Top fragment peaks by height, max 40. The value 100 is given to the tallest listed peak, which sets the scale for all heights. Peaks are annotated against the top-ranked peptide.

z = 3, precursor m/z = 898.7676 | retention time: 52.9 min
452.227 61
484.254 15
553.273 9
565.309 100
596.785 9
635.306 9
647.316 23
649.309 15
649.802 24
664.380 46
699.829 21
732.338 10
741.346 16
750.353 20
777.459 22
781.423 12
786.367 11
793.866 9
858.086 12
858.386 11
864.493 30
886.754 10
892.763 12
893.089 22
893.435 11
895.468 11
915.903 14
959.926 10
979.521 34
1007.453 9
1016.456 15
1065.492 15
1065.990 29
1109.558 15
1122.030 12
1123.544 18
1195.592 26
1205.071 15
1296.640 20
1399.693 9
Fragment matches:
452.23: y3
565.31: y4
664.38: y5
777.46: y6
864.49: y7
979.52: y8
1195.59: y10
1296.64: y11
786.37: y13++
1205.07: y21++
484.25: b4
781.42: b7
895.47: b8
1123.54: b10
649.31: b11++
699.83: b12++
750.35: b13++
793.87: b14++
858.39: b15++
915.90: b16++
1065.49: b19++
1122.03: b20++
553.27: b10-H2O++
741.35: b13-H2O++
1007.45: b18-NH3++
892.76: prec-H2O+++
893.09: prec-NH3+++
1065.99: b19++ isotope
Rank 1: ERPTPSLNNNC[Propionamide]TTSEDSLVLYNR (confidence 99%)
Mods: propionamide on C11 | Elemental formula: C111H180N34O42S | Monoisotopic mass: 2693.2715 Da | Mass error: +3.5 ppm | Matched intensity: 80% | Protein match: Bifunctional glutamate/proline--tRNA ligase (EPRS1, P07814) | Protein positions: 734-756 | Precursor neutral mass: 2693.281 Da | Residues whose order the peaks leave open: E1-R2, P3-T4, P5-L7, Y21-R23

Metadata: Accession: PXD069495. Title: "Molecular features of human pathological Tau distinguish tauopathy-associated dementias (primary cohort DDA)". The sample originates from Homo sapiens. Conditions of this sample: material: cerebral cortex; clinical group: chronic traumatic encephalopathy; extract: sarkosyl-insoluble fraction. Enzyme used for proteolysis: trypsin. Instrument = timsTOF Pro.